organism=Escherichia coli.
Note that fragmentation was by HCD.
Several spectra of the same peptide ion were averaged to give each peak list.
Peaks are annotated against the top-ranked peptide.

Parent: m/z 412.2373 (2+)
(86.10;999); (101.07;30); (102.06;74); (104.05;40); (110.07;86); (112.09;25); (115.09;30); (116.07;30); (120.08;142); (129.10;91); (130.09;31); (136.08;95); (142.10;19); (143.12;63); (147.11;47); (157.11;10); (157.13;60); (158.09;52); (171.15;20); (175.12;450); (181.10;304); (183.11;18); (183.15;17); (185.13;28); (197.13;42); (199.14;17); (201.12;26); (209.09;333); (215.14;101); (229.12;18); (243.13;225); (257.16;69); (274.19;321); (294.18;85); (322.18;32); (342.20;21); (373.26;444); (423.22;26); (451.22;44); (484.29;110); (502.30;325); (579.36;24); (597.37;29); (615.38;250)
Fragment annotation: [(175.12, "y1"), (274.19, "y2"), (373.26, "y3"), (502.30, "y4"), (615.38, "y5"), (209.09, "b2"), (451.22, "b4"), (157.11, "y1-H2O"), (158.09, "y1-NH3"), (257.16, "y2-NH3"), (484.29, "y4-H2O"), (597.37, "y5-H2O"), (181.10, "a2"), (294.18, "a3"), (423.22, "a4"), (171.15, "internal VV-CO"), (199.14, "internal VV"), (201.12, "internal EV-CO"), (215.14, "internal LE-CO"), (229.12, "internal EV"), (243.13, "internal LE"), (342.20, "internal LEV"), (86.10, "Imm-L/I"), (102.06, "Imm-E"), (112.09, "Imm-R-NH3")]
Peptide: Q[Gln->pyro-Glu]PLEVVR
Confidence in the match: 0.99
Modified residues: cyclisation to pyroglutamate on Q1 | Chemical formula: C37H62N10O11 | Monoisotopic mass: 822.4600 Da | Explained intensity: 83% | Cleavages seen: 5 of 6 | Order taken from the database: Q1-P2